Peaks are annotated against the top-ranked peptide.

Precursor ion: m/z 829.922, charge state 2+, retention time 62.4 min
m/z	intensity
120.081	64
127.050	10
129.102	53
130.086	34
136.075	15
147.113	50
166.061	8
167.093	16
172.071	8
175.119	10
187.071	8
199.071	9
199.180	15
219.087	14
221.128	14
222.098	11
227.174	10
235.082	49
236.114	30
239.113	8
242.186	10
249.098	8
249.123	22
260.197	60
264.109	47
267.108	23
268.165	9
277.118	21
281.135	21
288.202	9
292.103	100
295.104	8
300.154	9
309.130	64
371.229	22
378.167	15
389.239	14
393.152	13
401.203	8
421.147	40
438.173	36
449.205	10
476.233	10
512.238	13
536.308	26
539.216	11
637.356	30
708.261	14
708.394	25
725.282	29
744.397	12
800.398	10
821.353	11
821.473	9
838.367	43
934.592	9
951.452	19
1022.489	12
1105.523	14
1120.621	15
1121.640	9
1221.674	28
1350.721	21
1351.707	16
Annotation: y1 = 147.113 | y2 = 260.197 | y3 = 389.239 | y4 = 536.308 | y5 = 637.356 | y6 = 708.394 | y7 = 821.473 | y10 = 1120.621 | y11 = 1221.674 | y12 = 1350.721 | y13^2+ = 744.397 | b1 = 172.071 | b2 = 309.130 | b3 = 438.173 | b4 = 539.216 | b6 = 725.282 | b7 = 838.367 | b8 = 951.452 | b8^2+ = 476.233 | b9 = 1022.489 | y1-H2O = 129.102 | y1-NH3 = 130.086 | y2-H2O = 242.186 | y3-H2O = 371.229 | b2-NH3 = 292.103 | b3-NH3 = 421.147 | b6-NH3 = 708.261 | b7-NH3 = 821.353 | b10-H2O = 1105.523 | a2 = 281.135 | int GE = 187.071 | int LL-CO = 199.180 | int TF-CO = 221.128 | int LL = 227.174 | int HE-CO = 239.113 | int HE-H2O = 249.098 | int TF = 249.123 | int HE = 267.108 | int FE = 277.118 | int GEL = 300.154 | int TFE = 378.167 | int TGEL = 401.203 | int ATFE = 449.205 | imm(F) = 120.081
Peptide: [Carbamidomethyl]-NHETGELLATFELK, 75% / NH[Carbamidomethyl]ETGELLATFELK, 10% / anything else, 15%
Organism: Escherichia coli
Neutral mass: 1657.829 Da

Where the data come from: The origin of the sample is Escherichia coli. Peptides were generated by digestion with trypsin. Acquisition details: instrument Q Exactive, fragmentation HCD.